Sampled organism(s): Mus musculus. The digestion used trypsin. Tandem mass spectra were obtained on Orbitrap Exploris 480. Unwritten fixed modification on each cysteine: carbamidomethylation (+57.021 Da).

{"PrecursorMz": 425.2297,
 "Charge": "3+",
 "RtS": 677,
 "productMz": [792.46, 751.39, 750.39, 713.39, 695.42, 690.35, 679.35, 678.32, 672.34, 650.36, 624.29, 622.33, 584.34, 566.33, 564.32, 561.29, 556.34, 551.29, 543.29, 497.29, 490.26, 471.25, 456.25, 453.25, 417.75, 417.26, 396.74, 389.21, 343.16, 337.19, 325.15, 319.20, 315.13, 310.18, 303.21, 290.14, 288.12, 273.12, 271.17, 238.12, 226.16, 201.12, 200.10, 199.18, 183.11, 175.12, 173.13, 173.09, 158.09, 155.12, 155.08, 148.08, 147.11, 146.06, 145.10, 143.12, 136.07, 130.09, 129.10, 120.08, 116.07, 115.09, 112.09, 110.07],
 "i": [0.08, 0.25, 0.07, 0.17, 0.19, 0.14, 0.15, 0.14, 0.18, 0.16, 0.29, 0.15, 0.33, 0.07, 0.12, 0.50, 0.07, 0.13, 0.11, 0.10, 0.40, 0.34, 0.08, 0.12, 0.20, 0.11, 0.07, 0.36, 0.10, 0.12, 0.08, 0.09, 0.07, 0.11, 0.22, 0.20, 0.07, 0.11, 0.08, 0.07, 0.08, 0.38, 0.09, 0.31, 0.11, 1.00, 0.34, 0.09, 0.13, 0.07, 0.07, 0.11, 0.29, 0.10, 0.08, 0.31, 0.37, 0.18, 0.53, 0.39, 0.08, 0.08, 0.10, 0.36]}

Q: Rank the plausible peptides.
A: KPSASLEATVDR
Posterior probability: 99%

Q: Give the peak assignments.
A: {"175.12": "y1", "290.14": "y2", "389.21": "y3", "490.26": "y4", "561.29": "y5", "226.16": "b2", "471.25": "b5", "584.34": "b6", "158.09": "y1-NH3", "273.12": "y2-NH3", "543.29": "y5-H2O", "556.34": "a6", "343.16": "int. PSAS", "112.09": "Imm-R-NH3"}

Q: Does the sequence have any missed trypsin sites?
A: Zero missed sites.

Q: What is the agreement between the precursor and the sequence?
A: The error is -0.1 ppm, given a calculated m/z of 425.2297.

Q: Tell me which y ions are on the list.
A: y1, y2, y3, y4 and y5.

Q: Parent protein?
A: Small ribosomal subunit protein mS31 (Mrps31, Q61733), residues 113 to 124.